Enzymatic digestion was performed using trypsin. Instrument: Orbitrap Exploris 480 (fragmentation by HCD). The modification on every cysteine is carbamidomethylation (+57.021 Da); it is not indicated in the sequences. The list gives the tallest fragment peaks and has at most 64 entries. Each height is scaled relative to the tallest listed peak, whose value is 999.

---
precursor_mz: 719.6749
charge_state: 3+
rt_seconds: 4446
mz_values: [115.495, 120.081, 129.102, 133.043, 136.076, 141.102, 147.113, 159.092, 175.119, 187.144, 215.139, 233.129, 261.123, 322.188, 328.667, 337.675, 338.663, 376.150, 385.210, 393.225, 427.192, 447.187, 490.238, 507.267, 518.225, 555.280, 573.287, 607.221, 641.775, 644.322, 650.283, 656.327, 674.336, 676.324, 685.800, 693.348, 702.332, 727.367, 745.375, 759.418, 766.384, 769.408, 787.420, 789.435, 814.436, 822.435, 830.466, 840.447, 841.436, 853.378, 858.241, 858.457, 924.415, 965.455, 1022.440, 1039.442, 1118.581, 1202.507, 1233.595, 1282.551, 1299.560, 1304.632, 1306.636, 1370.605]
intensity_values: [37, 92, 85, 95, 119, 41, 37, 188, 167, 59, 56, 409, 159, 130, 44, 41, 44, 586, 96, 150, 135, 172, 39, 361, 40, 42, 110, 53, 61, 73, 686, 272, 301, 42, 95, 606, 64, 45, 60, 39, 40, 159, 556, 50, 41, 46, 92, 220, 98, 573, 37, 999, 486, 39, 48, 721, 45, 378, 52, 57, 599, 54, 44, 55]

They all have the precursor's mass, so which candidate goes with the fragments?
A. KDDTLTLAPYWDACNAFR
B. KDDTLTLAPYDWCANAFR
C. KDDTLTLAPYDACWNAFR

The answer is C.

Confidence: 99%
Peak annotations: 175.119 -> y1, 322.188 -> y2, 393.225 -> y3, 507.267 -> y4, 693.348 -> y5, 853.378 -> y6, 427.192 -> y6^2+, 924.415 -> y7, 1039.442 -> y8, 1202.507 -> y9, 1299.560 -> y10, 650.283 -> y10^2+, 1370.605 -> y11, 685.800 -> y11^2+, 573.287 -> b5, 674.336 -> b6, 337.675 -> b6^2+, 787.420 -> b7, 858.457 -> b8, 1118.581 -> b10, 1233.595 -> b11, 1304.632 -> b12, 490.238 -> y4-NH3, 676.324 -> y5-NH3, 338.663 -> y5-NH3^2+, 641.775 -> y10-NH3^2+, 555.280 -> b5-H2O, 656.327 -> b6-H2O, 328.667 -> b6-H2O^2+, 769.408 -> b7-H2O, 385.210 -> b7-H2O^2+, 840.447 -> b8-H2O, 841.436 -> b8-NH3, 830.466 -> a8, 187.144 -> int TL-CO, 215.139 -> int TL, 233.129 -> int PY-CO, 261.123 -> int PY, 376.150 -> int PYD, 447.187 -> int APYD, 607.221 -> int PYDAC, 120.081 -> Imm-F, 133.043 -> Imm-C(cam), 136.076 -> Imm-Y, 159.092 -> Imm-W